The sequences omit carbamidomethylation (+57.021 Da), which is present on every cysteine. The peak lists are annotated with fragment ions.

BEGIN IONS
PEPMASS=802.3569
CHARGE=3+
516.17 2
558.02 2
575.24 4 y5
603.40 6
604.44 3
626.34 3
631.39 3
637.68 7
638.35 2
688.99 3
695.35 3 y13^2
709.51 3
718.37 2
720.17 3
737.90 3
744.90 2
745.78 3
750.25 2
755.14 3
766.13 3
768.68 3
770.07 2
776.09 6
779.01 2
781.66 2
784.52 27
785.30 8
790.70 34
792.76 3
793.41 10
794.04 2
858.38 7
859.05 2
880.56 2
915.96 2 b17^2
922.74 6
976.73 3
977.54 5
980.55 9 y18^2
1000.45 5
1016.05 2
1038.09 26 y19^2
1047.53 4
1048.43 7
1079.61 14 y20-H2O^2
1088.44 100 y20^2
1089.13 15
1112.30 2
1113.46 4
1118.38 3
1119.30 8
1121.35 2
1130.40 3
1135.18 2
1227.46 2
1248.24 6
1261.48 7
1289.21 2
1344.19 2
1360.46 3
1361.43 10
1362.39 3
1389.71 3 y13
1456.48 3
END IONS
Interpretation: TQTDDEINVDGSHSSEDSLVEK - 0.99
Modifications: none | Formula: C96H153N27O45 | Error: -1.0 ppm | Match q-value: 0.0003

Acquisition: The sample originates from Oryza sativa. For digestion, trypsin was used. Mass spectrometer: LTQ Orbitrap. Fragment tolerance: 0.5 m/z.